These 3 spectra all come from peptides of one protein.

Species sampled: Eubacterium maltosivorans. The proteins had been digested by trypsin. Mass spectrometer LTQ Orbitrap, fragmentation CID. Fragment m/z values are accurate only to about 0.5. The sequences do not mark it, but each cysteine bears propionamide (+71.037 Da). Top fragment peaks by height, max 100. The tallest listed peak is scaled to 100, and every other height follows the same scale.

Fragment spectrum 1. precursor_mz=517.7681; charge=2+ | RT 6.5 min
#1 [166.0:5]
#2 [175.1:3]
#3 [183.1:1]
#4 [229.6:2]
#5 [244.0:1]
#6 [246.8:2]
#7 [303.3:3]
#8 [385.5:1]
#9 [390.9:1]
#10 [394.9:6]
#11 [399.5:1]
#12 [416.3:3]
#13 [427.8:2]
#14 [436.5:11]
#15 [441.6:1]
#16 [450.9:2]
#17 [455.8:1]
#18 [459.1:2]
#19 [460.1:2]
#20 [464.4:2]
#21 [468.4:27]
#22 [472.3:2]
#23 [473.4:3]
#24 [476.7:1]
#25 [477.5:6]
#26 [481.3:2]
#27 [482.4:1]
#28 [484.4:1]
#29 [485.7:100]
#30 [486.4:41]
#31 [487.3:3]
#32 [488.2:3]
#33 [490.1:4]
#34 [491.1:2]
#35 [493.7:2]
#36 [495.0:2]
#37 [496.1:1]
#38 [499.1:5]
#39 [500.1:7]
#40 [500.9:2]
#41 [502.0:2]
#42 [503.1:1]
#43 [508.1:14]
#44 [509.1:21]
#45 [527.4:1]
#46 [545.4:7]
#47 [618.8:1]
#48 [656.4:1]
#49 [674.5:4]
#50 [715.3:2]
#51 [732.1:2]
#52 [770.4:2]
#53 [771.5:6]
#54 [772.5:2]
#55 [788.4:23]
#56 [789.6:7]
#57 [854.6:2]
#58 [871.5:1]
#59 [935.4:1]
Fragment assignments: 175.1 y1, 303.3 y2, 394.9 y6^2, 416.3 y3, 468.4 y7^2, 472.3 b4-H2O, 490.1 b4, 491.1 b4 iso1, 509.1 precursor-H2O^2, 545.4 y4, 674.5 y5, 771.5 y6-NH3, 772.5 y6-NH3 iso1, 788.4 y6, 789.6 y6 iso1
Call: VM(+15.99)NEELKR (99%)

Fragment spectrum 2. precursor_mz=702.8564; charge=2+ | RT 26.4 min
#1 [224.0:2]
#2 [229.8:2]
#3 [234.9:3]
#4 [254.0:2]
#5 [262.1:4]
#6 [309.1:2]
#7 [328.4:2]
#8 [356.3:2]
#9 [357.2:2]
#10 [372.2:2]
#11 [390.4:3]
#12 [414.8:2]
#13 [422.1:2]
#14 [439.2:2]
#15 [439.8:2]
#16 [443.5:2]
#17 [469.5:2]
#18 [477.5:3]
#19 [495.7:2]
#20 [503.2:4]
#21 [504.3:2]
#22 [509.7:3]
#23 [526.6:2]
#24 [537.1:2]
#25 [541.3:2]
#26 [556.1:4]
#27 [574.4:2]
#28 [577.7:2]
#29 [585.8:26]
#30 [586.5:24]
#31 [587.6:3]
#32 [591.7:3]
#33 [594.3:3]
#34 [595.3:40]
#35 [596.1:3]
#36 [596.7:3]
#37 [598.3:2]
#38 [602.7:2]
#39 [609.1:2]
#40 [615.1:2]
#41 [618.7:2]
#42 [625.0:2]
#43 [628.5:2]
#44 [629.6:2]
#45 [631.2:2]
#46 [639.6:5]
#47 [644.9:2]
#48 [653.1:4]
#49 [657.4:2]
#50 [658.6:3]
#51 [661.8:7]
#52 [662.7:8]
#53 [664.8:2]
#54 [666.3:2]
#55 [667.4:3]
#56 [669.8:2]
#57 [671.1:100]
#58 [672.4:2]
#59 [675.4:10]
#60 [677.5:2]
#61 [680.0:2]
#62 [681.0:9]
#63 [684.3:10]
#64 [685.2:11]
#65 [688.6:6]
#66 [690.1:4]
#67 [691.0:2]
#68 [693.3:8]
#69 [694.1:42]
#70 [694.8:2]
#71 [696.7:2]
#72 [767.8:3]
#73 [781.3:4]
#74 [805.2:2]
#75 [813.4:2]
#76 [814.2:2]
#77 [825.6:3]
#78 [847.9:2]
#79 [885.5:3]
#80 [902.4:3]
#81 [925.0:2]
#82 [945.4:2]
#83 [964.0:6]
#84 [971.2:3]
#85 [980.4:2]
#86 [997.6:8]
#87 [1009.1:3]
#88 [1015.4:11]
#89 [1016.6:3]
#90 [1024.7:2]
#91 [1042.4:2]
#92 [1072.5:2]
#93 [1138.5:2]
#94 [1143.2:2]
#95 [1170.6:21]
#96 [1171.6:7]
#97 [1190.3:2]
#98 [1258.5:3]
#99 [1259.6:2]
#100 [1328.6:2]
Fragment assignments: 234.9 b2, 262.1 y2, 390.4 y3, 503.2 y4, 504.3 y4 iso1, 585.8 y10^2, 684.3 y6-H2O, 685.2 b6-H2O, 694.1 precursor-H2O^2, 885.5 b8-NH3, 902.4 b8, 997.6 b9-H2O, 1015.4 b9, 1170.6 y10, 1171.6 y10 iso1, 1258.5 b11, 1259.6 b11 iso1
Call: M(+15.99)SPEELQAIKDK (99%)

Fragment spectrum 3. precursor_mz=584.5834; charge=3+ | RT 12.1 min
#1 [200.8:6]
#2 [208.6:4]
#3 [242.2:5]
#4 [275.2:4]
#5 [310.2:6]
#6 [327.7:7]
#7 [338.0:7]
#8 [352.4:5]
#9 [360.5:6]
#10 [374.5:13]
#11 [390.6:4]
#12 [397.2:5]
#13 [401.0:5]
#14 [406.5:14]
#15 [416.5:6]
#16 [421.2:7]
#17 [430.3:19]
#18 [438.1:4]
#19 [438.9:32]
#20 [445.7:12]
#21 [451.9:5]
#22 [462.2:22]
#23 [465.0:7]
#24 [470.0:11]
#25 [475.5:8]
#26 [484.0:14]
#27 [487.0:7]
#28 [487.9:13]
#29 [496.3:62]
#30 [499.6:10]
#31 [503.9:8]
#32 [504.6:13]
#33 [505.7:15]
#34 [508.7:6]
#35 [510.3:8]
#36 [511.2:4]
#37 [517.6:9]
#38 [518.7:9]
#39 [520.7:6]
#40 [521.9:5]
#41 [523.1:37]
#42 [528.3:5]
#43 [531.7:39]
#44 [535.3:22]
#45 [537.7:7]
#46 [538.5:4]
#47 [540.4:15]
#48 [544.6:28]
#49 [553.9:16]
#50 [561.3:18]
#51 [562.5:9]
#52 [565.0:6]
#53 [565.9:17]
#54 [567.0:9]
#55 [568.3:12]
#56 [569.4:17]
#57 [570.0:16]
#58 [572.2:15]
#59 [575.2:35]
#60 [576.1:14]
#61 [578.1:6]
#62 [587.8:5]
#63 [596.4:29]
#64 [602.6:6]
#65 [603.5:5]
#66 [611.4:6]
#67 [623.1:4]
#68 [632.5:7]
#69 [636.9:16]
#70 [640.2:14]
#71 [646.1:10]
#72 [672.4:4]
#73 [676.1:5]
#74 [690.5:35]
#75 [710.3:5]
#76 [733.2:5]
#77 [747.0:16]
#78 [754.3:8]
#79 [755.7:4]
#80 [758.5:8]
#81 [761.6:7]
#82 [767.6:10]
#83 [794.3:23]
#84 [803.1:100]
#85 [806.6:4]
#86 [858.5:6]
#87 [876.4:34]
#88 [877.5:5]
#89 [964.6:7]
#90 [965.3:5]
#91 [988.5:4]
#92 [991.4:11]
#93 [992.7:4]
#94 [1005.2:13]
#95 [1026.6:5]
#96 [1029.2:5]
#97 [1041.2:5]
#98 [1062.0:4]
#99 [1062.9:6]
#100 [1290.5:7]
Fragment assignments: 374.5 b6^2, 438.9 y8^2 or b7^2, 462.2 y4, 496.3 b8^2, 531.7 b9^2, 561.3 y5, 562.5 y5 iso1, 636.9 b11-H2O^2, 646.1 b11^2, 672.4 y6-H2O, 690.5 y6, 767.6 b13^2, 803.1 y14^2 or b14^2, 876.4 y8 or b7, 988.5 y9-NH3, 991.4 b8, 1290.5 b11
Call: M(+15.99)ERENAEDAEVKDAE (99%)

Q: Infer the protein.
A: Aspartyl beta-hydroxylase (CPZ25_014835, A0A4P9CAE0).

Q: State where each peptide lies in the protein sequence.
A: VMNEELKR (48-55), MSPEELQAIKDK (86-97), MERENAEDAEVKDAE (101-115).

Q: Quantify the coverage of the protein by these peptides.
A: 30% (35 of 115 residues).